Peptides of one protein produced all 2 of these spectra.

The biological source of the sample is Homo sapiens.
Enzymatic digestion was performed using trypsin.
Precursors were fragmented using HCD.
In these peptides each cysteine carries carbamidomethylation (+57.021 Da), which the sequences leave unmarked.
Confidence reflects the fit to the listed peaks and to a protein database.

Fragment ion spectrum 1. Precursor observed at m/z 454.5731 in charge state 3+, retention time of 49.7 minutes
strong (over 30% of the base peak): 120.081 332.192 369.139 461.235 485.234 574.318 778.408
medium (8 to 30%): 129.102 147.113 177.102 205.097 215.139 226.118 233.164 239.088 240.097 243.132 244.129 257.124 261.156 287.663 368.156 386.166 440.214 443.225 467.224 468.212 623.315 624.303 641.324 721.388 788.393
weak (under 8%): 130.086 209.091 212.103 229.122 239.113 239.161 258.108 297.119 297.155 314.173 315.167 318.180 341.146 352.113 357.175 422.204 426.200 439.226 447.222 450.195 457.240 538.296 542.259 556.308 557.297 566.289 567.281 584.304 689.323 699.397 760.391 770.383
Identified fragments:
120.081,imm. F
129.102,y(1)-18
130.086,y(1)-17
147.113,y(1)
177.102,internal-GF-28
205.097,internal-GF
215.139,internal-LE-28
239.113,b(2)-18
240.097,b(2)-17
243.132,internal-LE
244.129,y(2)-17
257.124,b(2)
258.108,internal-QE
261.156,y(2)
287.663,y(5)(2+)
314.173,internal-LEA
315.167,y(3)-17
318.180,internal-GFL
332.192,y(3)
357.175,internal-QEV
368.156,b(3)-18
369.139,b(3)-17
386.166,b(3)
443.225,y(4)-18
447.222,internal-GFLE
457.240,a(4)
461.235,y(4)
467.224,b(4)-18
468.212,b(4)-17
485.234,b(4)
556.308,y(5)-18
557.297,y(5)-17
566.289,b(5)-18
567.281,b(5)-17
574.318,y(5)
584.304,b(5)
623.315,b(6)-18
624.303,b(6)-17
641.324,b(6)
721.388,y(6)
760.391,y(7)-18
770.383,b(7)-18
778.408,y(7)
788.393,b(7)
Peptide: QQEVVGFLEANK (prob. 99%)

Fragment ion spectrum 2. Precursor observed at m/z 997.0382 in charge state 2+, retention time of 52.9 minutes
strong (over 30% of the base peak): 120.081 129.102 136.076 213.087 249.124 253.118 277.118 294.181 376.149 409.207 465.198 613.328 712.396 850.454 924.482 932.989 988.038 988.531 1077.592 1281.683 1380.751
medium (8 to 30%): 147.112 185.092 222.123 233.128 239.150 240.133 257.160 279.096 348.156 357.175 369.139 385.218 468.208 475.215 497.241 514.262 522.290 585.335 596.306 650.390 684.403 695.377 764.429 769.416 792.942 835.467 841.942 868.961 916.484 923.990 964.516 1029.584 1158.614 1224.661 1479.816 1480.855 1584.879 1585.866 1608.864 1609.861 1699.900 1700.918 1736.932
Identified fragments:
120.081,imm. F
129.102,y(1)-18
147.112,y(1)
239.150,b(2)-18
240.133,b(2)-17
257.160,b(2)
294.181,y(2)
357.175,internal-QEV
385.218,b(3)
409.207,y(3)
497.241,b(4)-17
514.262,b(4)
522.290,y(4)
585.335,a(5)
596.306,b(5)-17
613.328,b(5)
650.390,y(5)
684.403,a(6)
695.377,b(6)-17
712.396,b(6)
764.429,y(6)
769.416,b(7)
792.942,b(14)(2+)
835.467,y(7)
841.942,b(15)-17(2+)
850.454,b(15)(2+)
868.961,y(15)(2+)
916.484,b(8)
923.990,b(16)(2+)
924.482,y(16)-17(2+)
932.989,y(16)(2+)
964.516,y(8)
988.038,precursor-18(2+)
988.531,precursor-17(2+)
1029.584,b(9)
1077.592,y(9)
1158.614,b(10)
1224.661,y(10)
1281.683,y(11)
1380.751,y(12)
1479.816,y(13)
1584.879,b(14)
1608.864,y(14)
1609.861,y(14) M+1
1699.900,b(15)
1736.932,y(15)
Peptide: KQQEVVGFLEANKIDFK (prob. 99%)

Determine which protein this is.
SH3 domain-binding glutamic acid-rich protein (SH3BGR, P55822).

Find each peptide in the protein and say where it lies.
KQQEVVGFLEANKIDFK (82-98), QQEVVGFLEANK (83-94).

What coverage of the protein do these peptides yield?
Coverage: 17 of 239 residues, 7%.